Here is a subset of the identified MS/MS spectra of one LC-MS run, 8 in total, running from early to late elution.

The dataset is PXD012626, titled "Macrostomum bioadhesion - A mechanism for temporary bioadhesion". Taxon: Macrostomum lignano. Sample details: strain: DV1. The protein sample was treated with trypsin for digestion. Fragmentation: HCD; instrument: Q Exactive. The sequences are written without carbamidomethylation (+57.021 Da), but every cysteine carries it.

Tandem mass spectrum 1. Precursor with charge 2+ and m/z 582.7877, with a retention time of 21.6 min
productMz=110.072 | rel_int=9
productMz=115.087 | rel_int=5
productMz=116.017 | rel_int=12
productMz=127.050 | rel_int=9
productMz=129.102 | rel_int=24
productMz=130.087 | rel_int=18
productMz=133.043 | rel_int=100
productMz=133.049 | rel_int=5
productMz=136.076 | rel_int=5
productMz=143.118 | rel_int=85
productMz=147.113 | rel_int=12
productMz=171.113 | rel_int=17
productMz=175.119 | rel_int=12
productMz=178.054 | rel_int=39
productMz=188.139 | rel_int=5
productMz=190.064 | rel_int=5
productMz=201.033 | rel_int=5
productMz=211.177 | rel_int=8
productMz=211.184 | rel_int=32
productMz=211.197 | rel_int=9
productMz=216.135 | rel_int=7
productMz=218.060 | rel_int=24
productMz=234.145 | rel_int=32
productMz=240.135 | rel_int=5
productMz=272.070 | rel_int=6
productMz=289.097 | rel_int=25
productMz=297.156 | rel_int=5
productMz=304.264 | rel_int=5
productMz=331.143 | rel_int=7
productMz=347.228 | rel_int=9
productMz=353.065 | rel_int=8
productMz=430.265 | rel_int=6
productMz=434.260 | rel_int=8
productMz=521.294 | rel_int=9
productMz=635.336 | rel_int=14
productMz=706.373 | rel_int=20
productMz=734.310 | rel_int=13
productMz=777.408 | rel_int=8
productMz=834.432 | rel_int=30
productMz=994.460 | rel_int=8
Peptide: GLCGAANSSISK
Confidence: 99%
Not ruled out: none
Modified residues: only the fixed ones
Chemical formula: C46H81N15O18S
Precursor error: +0.3 ppm
Cleavages seen: 10 of 11
Marked peaks: 147.11: y1+, 234.15: y2+, 347.23: y3+, 434.26: y4+, 521.29: y5+, 635.34: y6+, 706.37: y7+, 777.41: y8+, 834.43: y9+, 994.46: y10+, 171.11: b2+, 331.14: b3+, 129.10: y1-H2O+, 130.09: y1-NH3+, 216.14: y2-H2O+, 143.12: a2+, 190.06: internal-CG-CO, 218.06: internal-CG, 289.10: internal-CGA, 133.04: imm(C(cam))

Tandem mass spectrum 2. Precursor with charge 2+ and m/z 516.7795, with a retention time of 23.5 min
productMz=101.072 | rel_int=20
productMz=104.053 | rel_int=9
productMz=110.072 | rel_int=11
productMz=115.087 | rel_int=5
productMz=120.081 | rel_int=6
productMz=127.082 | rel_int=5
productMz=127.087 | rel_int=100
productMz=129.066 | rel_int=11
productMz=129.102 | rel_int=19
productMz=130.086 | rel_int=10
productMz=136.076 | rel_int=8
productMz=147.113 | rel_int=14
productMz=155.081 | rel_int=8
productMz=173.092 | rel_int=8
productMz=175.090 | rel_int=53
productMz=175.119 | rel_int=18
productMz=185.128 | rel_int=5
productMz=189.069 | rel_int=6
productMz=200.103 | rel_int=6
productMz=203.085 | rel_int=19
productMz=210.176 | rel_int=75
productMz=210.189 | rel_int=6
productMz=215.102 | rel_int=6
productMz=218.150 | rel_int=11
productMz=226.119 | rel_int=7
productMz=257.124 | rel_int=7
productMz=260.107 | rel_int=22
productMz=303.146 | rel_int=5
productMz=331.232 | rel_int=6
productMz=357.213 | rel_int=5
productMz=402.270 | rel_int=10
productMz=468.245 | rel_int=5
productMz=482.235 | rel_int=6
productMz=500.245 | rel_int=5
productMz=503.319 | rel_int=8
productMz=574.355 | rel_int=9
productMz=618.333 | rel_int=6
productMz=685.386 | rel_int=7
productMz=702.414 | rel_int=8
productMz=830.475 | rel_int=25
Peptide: AMGAQATALAK
Confidence: 99%
Not ruled out: none
Modified residues: none
Chemical formula: C43H77N13O14S
Precursor error: +1.0 ppm
Cleavages seen: 9 of 10
Marked peaks: 147.11: y1+, 218.15: y2+, 331.23: y3+, 402.27: y4+, 503.32: y5+, 574.36: y6+, 702.41: y7+, 830.48: y9+, 203.09: b2+, 260.11: b3+, 129.10: y1-H2O+, 130.09: y1-NH3+, 685.39: y7-NH3+, 175.09: a2+, 257.12: internal-GAQ, 357.21: internal-ATAL, 101.07: imm(Q), 104.05: imm(M)

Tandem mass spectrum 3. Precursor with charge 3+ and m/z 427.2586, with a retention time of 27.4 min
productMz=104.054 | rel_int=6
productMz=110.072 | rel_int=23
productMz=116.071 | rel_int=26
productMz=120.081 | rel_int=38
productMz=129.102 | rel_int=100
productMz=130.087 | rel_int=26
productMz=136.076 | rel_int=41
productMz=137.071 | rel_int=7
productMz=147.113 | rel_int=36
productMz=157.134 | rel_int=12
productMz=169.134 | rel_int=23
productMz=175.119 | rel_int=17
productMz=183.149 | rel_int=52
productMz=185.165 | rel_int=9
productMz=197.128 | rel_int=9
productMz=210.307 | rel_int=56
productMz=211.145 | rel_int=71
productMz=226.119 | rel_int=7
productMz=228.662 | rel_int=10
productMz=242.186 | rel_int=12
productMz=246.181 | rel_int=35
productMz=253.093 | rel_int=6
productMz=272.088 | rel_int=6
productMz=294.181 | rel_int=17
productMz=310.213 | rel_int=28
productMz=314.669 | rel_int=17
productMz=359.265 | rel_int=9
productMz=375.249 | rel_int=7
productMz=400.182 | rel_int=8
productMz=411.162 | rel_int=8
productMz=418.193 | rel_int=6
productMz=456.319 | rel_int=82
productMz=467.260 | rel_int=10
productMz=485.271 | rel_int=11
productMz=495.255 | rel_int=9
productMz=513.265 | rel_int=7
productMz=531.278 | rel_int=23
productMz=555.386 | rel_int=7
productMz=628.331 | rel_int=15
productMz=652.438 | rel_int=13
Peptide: LKSSDPPVPLVK
Confidence: 99%
Not ruled out: none
Modified residues: none
Chemical formula: C59H102N14O17
Precursor error: -0.6 ppm
Cleavages seen: 8 of 11
Marked peaks: 147.11: y1+, 246.18: y2+, 359.27: y3+, 456.32: y4+, 228.66: y4++, 555.39: y5+, 652.44: y6+, 375.25: y7++, 242.19: b2+, 531.28: b5+, 628.33: b6+, 314.67: b6++, 129.10: y1-H2O+, 130.09: y1-NH3+, 513.27: b5-H2O+, 294.18: internal-PPV, 310.21: internal-VPL, 418.19: internal-KSSD

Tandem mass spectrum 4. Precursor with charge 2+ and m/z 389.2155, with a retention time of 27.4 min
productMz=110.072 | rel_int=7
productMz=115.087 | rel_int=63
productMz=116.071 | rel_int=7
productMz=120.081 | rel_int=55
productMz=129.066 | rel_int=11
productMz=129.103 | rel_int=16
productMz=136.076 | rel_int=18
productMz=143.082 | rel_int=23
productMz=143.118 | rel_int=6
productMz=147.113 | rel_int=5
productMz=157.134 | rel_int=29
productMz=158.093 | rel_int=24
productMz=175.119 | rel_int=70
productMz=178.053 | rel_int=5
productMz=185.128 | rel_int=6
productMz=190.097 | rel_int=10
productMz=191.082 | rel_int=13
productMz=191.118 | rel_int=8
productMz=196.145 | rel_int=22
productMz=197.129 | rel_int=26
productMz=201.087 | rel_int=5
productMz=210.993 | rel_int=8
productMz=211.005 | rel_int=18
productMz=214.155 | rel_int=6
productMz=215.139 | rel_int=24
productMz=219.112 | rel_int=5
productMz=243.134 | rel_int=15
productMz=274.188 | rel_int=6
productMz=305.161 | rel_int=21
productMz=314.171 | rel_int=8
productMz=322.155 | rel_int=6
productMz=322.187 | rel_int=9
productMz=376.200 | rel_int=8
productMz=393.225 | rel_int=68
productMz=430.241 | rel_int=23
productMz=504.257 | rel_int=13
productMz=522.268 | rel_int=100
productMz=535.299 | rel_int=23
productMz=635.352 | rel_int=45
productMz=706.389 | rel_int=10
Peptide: AAIEAFR
Confidence: 99%
Not ruled out: none
Modified residues: none
Chemical formula: C35H56N10O10
Precursor error: -2.1 ppm
Cleavages seen: 6 of 6
Marked peaks: 175.12: y1+, 322.19: y2+, 393.23: y3+, 522.27: y4+, 635.35: y5+, 706.39: y6+, 143.08: b2+, 158.09: y1-NH3+, 305.16: y2-NH3+, 376.20: y3-NH3+, 504.26: y4-H2O+, 115.09: a2+, 157.13: internal-AI-CO, 185.13: internal-AI, 191.12: internal-AF-CO, 201.09: internal-EA, 215.14: internal-IE-CO, 219.11: internal-AF, 243.13: internal-IE, 314.17: internal-AIE, 120.08: imm(F)

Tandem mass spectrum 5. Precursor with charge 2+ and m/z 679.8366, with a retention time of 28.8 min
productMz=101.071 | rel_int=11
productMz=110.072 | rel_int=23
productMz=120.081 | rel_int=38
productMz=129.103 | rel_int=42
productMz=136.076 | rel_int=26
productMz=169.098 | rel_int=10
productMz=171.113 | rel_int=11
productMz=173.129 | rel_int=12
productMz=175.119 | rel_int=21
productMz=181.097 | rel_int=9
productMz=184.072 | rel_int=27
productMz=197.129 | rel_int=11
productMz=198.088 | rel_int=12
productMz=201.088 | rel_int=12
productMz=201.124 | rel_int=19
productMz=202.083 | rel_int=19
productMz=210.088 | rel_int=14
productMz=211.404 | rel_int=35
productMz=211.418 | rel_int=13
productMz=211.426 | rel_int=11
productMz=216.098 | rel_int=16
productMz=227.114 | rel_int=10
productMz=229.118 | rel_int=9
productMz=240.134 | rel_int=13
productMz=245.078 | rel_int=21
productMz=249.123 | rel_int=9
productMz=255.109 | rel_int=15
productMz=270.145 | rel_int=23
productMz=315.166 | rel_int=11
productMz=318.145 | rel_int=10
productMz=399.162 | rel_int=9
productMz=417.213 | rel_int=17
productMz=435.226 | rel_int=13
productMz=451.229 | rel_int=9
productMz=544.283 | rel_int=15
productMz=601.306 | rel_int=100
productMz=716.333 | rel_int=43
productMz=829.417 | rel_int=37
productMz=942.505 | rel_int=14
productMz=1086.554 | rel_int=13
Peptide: GGSAGSLLDGPTGGGR
Confidence: 99%
Not ruled out: none
Modified residues: none
Chemical formula: C54H91N19O22
Precursor error: +0.0 ppm
Cleavages seen: 8 of 15
Protein's organism: Macrostomum lignano
Marked peaks: 175.12: y1+, 544.28: y6+, 601.31: y7+, 716.33: y8+, 829.42: y9+, 942.51: y10+, 1086.55: y12+, 202.08: b3+, 184.07: b3-H2O+, 255.11: b4-H2O+, 399.16: b6-H2O+, 198.09: internal-GSA-H2O, 216.10: internal-GSA

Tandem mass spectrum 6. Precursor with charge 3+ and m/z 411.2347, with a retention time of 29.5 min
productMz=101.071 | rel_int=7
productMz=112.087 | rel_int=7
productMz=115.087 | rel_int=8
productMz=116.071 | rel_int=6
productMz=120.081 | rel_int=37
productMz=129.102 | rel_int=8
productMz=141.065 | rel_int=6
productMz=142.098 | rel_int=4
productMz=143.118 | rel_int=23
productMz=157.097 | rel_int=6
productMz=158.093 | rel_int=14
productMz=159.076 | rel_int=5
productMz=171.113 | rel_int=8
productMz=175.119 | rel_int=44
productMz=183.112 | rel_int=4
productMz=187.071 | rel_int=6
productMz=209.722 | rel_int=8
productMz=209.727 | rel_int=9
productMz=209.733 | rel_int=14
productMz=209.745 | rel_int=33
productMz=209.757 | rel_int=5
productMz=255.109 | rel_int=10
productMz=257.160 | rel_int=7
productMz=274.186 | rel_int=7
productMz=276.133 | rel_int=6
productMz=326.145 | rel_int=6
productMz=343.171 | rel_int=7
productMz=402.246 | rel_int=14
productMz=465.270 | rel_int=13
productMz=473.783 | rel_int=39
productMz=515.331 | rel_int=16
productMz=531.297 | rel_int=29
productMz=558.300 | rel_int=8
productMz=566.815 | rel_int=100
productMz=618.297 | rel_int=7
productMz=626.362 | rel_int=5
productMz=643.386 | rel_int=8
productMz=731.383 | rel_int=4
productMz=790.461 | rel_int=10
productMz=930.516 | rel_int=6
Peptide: VADRFQLQVR
Confidence: 99%
Not ruled out: none
Modified residues: none
Chemical formula: C54H90N18O15
Precursor error: -0.8 ppm
Cleavages seen: 9 of 9
Marked peaks: 175.12: y1+, 274.19: y2+, 402.25: y3+, 515.33: y4+, 643.39: y5+, 790.46: y6+, 473.78: y7++, 531.30: y8++, 566.82: y9++, 171.11: b2+, 158.09: y1-NH3+, 257.16: y2-NH3+, 626.36: y5-NH3+, 465.27: y7-NH3++, 558.30: y9-NH3++, 143.12: a2+, 159.08: internal-AD-CO, 187.07: internal-AD, 276.13: internal-FQ, 343.17: internal-ADR, 101.07: imm(Q), 112.09: imm(R-NH3), 120.08: imm(F)

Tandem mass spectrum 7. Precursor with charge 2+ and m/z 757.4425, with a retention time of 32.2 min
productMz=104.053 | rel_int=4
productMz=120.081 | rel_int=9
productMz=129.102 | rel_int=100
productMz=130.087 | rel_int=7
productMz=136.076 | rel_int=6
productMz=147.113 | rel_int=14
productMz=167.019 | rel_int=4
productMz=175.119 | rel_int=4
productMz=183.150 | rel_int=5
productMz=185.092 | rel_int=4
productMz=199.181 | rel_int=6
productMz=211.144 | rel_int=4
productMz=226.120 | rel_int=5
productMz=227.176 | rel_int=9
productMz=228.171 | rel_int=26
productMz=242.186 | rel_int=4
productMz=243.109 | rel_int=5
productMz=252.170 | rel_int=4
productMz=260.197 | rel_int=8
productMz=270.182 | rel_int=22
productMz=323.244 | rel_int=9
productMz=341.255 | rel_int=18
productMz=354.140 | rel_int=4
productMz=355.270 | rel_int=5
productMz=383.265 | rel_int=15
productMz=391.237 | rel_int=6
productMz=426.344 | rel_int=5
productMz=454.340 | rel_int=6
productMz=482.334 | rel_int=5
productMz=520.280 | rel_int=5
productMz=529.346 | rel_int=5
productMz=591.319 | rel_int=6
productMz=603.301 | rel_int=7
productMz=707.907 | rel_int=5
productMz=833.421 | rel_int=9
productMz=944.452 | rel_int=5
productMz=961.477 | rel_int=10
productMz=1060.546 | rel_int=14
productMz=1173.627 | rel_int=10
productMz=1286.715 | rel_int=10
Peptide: VKLLVQNQAEMIK
Confidence: 99%
Not ruled out: none
Modified residues: none
Chemical formula: C67H120N18O19S
Precursor error: +0.4 ppm
Cleavages seen: 11 of 12
Protein's organism: Macrostomum lignano
Marked peaks: 147.11: y1+, 260.20: y2+, 391.24: y3+, 520.28: y4+, 591.32: y5+, 833.42: y7+, 961.48: y8+, 1060.55: y9+, 1173.63: y10+, 1286.72: y11+, 707.91: y12++, 228.17: b2+, 341.26: b3+, 454.34: b4+, 129.10: y1-H2O+, 130.09: y1-NH3+, 242.19: y2-H2O+, 944.45: y8-NH3+, 211.14: b2-NH3+, 323.24: b3-H2O+, 426.34: a4+, 199.18: internal-LL-CO, 227.18: internal-LL, 243.11: internal-QN, 355.27: internal-KLL, 104.05: imm(M)

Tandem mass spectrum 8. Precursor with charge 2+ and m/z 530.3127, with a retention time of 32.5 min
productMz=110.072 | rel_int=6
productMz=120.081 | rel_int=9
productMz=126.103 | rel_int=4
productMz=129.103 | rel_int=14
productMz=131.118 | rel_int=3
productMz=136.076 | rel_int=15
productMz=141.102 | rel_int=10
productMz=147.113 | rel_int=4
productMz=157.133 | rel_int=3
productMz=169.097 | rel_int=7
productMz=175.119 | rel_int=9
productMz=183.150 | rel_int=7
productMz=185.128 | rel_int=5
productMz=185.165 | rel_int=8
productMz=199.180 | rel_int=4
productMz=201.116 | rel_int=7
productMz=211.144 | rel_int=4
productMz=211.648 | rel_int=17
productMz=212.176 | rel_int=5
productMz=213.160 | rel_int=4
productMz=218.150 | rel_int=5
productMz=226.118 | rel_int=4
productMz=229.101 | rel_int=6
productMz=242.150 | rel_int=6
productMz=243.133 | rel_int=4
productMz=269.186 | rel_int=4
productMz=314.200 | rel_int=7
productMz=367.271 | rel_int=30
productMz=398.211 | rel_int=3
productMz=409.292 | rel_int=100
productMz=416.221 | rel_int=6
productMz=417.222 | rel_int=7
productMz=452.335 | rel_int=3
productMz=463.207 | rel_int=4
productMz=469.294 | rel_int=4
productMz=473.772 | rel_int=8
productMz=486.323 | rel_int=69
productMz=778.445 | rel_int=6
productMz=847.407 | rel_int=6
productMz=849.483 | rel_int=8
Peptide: IPAGASVFVAK
Confidence: 90%
Not ruled out: none
Modified residues: none
Chemical formula: C50H82N12O13
Precursor error: -1.5 ppm
Cleavages seen: 5 of 10
Marked peaks: 147.11: y1+, 218.15: y2+, 778.45: y8+, 849.48: y9+, 473.77: y10++, 211.14: b2+, 129.10: y1-H2O+, 183.15: a2+, 120.08: imm(F)